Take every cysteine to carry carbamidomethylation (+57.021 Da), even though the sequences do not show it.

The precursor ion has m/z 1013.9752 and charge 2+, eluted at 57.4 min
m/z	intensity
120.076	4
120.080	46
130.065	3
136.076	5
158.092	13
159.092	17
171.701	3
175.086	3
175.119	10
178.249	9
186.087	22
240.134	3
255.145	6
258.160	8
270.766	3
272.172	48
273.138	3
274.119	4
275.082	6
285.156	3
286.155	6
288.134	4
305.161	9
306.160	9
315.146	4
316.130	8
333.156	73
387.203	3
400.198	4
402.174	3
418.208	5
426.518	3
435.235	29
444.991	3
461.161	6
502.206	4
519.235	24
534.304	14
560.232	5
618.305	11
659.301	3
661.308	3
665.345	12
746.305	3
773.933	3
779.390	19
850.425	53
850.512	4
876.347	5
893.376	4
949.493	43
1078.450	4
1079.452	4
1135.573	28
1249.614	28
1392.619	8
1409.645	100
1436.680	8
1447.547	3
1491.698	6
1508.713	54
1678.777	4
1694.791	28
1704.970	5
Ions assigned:
175.119,y1
272.172,y2
435.235,y3
534.304,y4
665.345,y5
779.390,y6
850.425,y7
949.493,y8
1135.573,y9
1249.614,y10
1409.645,y11
1508.713,y12
1694.791,y13
186.087,b2
333.156,b3
519.235,b4
618.305,b5
1078.450,b8
255.145,y2-NH3
418.208,y3-NH3
1392.619,y11-NH3
1491.698,y12-NH3
315.146,b3-H2O
316.130,b3-NH3
502.206,b4-NH3
158.092,a2
305.161,a3
258.160,internal WV-CO
275.082,internal CN
285.156,internal VAN
286.155,internal WV
400.198,internal NWV
461.161,internal CNW
560.232,internal WVCN
120.080,immonium F
136.076,immonium Y
159.092,immonium W
1079.452,b8 isotope
Possible identities: {"NAFWVCNWVANMVYPR": 0.99}
Theoretical neutral mass: 2025.9342 Da
Intensity explained: 88%
Bonds covered: 14 of 15

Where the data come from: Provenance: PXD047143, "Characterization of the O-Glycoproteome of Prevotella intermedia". Material from Prevotella intermedia ATCC 25611 = DSM 20706 was analysed. Experimental condition: strain: ATCC 25611. Protease for the digest: trypsin. The instrument used was Orbitrap Fusion Lumos.